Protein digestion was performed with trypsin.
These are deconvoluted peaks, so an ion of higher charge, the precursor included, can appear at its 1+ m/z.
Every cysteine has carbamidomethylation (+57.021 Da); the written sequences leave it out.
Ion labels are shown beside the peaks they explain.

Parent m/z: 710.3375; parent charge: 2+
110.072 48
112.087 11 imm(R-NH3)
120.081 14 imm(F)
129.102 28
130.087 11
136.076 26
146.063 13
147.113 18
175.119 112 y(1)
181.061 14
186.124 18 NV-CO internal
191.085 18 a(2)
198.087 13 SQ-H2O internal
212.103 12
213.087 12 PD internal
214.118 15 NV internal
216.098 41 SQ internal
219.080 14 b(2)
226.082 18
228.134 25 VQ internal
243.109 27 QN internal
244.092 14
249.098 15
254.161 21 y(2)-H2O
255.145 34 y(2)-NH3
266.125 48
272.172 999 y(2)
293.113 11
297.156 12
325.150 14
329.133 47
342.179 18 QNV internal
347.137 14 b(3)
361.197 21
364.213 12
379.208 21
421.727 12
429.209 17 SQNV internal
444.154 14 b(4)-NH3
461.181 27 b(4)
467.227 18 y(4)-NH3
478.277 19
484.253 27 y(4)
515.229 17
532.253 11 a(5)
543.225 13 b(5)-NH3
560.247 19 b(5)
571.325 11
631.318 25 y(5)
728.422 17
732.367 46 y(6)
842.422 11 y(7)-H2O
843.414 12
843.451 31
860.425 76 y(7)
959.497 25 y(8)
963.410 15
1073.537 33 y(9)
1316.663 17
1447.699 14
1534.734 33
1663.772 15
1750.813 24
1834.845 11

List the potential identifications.
MSQNVQTFPDPR
Confidence in the match: confident, 99%
Close rivals: none close

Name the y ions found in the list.
y1, y2, y4, y5, y6, y7, y8 and y9.